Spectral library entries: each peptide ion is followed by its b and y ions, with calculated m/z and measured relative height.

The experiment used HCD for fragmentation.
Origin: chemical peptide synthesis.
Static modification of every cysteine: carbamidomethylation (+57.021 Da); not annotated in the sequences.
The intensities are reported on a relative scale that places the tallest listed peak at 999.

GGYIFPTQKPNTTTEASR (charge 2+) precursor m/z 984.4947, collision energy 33
175.1190 ; intensité 40 y1
262.1510 ; intensité 20 y2
278.1135 ; intensité 579 b3
333.1881 ; intensité 70 y3
391.1976 ; intensité 200 b4
462.2307 ; intensité 20 y4
538.2660 ; intensité 40 b5
552.7858 ; intensité 40 y10++
563.2784 ; intensité 30 y5
616.8151 ; intensité 20 y11++
664.3260 ; intensité 40 y6
667.3389 ; intensité 30 y12++
715.8654 ; intensité 260 y13++
765.3737 ; intensité 40 y7
789.3995 ; intensité 120 y14++
845.9416 ; intensité 10 y15++
879.4166 ; intensité 30 y8
976.4694 ; intensité 999 y9
1104.5643 ; intensité 210 y10
1232.6229 ; intensité 70 y11
1333.6707 ; intensité 90 y12
1430.7234 ; intensité 809 y13
1577.7919 ; intensité 170 y14

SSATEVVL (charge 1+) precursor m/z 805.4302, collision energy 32
175.0713 ; intensité 131 b2
231.1703 ; intensité 131 y2
246.1084 ; intensité 98 b3
347.1561 ; intensité 393 b4
476.1987 ; intensité 999 b5
575.2672 ; intensité 835 b6
674.3356 ; intensité 115 b7

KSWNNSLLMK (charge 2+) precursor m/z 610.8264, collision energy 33
147.1128 ; intensité 978 y1
216.1343 ; intensité 125 b2
278.1533 ; intensité 750 y2
359.1694 ; intensité 125 b6++
391.2374 ; intensité 291 y3
591.3535 ; intensité 187 y5
705.3964 ; intensité 229 y6
717.3315 ; intensité 125 b6
819.4393 ; intensité 271 y7
830.4155 ; intensité 479 b7
943.4996 ; intensité 479 b8
1005.5186 ; intensité 562 y8
1074.5400 ; intensité 271 b9
1092.5507 ; intensité 999 y9

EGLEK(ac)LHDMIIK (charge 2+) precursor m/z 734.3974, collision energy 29
147.1128 ; intensité 809 y1
187.0713 ; intensité 220 b2
260.1969 ; intensité 839 y2
300.1554 ; intensité 320 b3
373.2809 ; intensité 110 y3
429.1980 ; intensité 110 b4
482.7404 ; intensité 60 b8++
504.3214 ; intensité 350 y4
520.3021 ; intensité 170 y8++
548.2606 ; intensité 150 b9++
584.8234 ; intensité 300 y9++
599.3035 ; intensité 180 b5
604.8026 ; intensité 90 b10++
619.3484 ; intensité 370 y5
641.3654 ; intensité 360 y10++
669.8762 ; intensité 470 y11++
712.3876 ; intensité 90 b6
756.4073 ; intensité 999 y6
849.4465 ; intensité 150 b7
869.4913 ; intensité 789 y7
964.4734 ; intensité 240 b8
1039.5969 ; intensité 559 y8
1095.5139 ; intensité 420 b9
1168.6394 ; intensité 310 y9
1208.5980 ; intensité 829 b10
1321.6820 ; intensité 420 b11

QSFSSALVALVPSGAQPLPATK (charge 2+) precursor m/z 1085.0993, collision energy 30
216.0979 ; intensité 30 b2
248.1605 ; intensité 30 y2
363.1663 ; intensité 40 b3
416.2504 ; intensité 380 y4
450.1983 ; intensité 20 b4
608.2675 ; intensité 40 b6
626.3872 ; intensité 430 y6
721.3515 ; intensité 70 b7
754.4457 ; intensité 30 y7
820.4199 ; intensité 60 b8
882.5043 ; intensité 50 y9
891.4570 ; intensité 90 b9
969.5364 ; intensité 30 y10
1004.5411 ; intensité 60 b10
1066.5891 ; intensité 999 y11
1103.6095 ; intensité 30 b11
1165.6576 ; intensité 240 y12
1278.7416 ; intensité 140 y13
1349.7787 ; intensité 250 y14
1448.8472 ; intensité 110 y15
1561.9312 ; intensité 40 y16

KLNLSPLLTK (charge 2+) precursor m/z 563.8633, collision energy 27
147.1128 ; intensité 190 y1
242.1863 ; intensité 150 b2
248.1605 ; intensité 410 y2
327.2027 ; intensité 30 b6++
356.2292 ; intensité 40 b3
361.2445 ; intensité 70 y3
440.2867 ; intensité 30 b8++
469.3133 ; intensité 90 b4
490.8106 ; intensité 70 b9++
499.8159 ; intensité 20 y9++
556.3453 ; intensité 120 b5
571.3813 ; intensité 280 y5
653.3981 ; intensité 20 b6
658.4134 ; intensité 390 y6
766.4822 ; intensité 240 b7
771.4974 ; intensité 200 y7
879.5662 ; intensité 410 b8
885.5404 ; intensité 999 y8
980.6139 ; intensité 260 b9
998.6245 ; intensité 849 y9

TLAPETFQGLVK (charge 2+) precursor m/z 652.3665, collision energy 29
147.1128 ; intensité 50 y1
215.1390 ; intensité 659 b2
246.1812 ; intensité 30 y2
286.1761 ; intensité 180 b3
416.2867 ; intensité 50 y4
509.7820 ; intensité 999 y9++
544.3453 ; intensité 40 y5
545.3006 ; intensité 230 y10++
691.4138 ; intensité 70 y6
792.4614 ; intensité 220 y7
921.5040 ; intensité 140 y8
1018.5568 ; intensité 659 y9
1089.5939 ; intensité 250 y10

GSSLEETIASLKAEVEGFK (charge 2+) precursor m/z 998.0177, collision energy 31
147.1128 ; intensité 150 y1
232.0928 ; intensité 50 b3
294.1812 ; intensité 90 y2
345.1768 ; intensité 100 b4
351.2027 ; intensité 270 y3
474.2195 ; intensité 110 b5
480.2453 ; intensité 200 y4
579.3137 ; intensité 190 y5
589.8244 ; intensité 30 y11++
603.2620 ; intensité 80 b6
646.3665 ; intensité 50 y12++
696.8903 ; intensité 110 y13++
704.3098 ; intensité 160 b7
708.3563 ; intensité 170 y6
761.4116 ; intensité 210 y14++
779.3934 ; intensité 340 y7
817.3938 ; intensité 90 b8
825.9329 ; intensité 130 y15++
882.4749 ; intensité 70 y16++
888.4309 ; intensité 60 b9
907.4883 ; intensité 340 y8
925.9909 ; intensité 70 y17++
969.5070 ; intensité 40 y18++
975.4630 ; intensité 40 b10
1020.5724 ; intensité 200 y9
1107.6045 ; intensité 599 y10
1178.6416 ; intensité 999 y11
1287.6791 ; intensité 50 b13
1291.7256 ; intensité 370 y12
1392.7733 ; intensité 360 y13
1416.7217 ; intensité 50 b14
1515.7900 ; intensité 40 b15
1521.8159 ; intensité 230 y14
1644.8326 ; intensité 40 b16
1650.8585 ; intensité 170 y15
1701.8541 ; intensité 10 b17
1763.9425 ; intensité 10 y16
1848.9226 ; intensité 10 b18

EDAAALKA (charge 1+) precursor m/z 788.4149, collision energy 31
218.1499 ; intensité 460 y2
245.0768 ; intensité 80 b2
316.1139 ; intensité 380 b3
331.2340 ; intensité 330 y3
387.1510 ; intensité 569 b4
402.2711 ; intensité 140 y4
458.1881 ; intensité 999 b5
473.3082 ; intensité 120 y5
544.3453 ; intensité 150 y6
571.2722 ; intensité 210 b6

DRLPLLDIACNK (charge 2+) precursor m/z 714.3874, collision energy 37
147.1128 ; intensité 130 y1
261.1557 ; intensité 210 y2
272.1353 ; intensité 130 b2
354.7238 ; intensité 20 b6++
385.2194 ; intensité 70 b3
412.2372 ; intensité 50 b7++
421.1864 ; intensité 180 y3
468.7793 ; intensité 10 b8++
492.2235 ; intensité 120 y4
522.2813 ; intensité 10 y9++
595.3562 ; intensité 130 b5
605.3076 ; intensité 80 y5
656.8739 ; intensité 40 y11++
708.4403 ; intensité 200 b6
720.3345 ; intensité 40 y6
823.4672 ; intensité 999 b7
833.4186 ; intensité 30 y7
936.5513 ; intensité 160 b8
946.5026 ; intensité 10 y8
1007.5884 ; intensité 220 b9
1043.5554 ; intensité 40 y9
1167.6190 ; intensité 90 b10
1281.6620 ; intensité 40 b11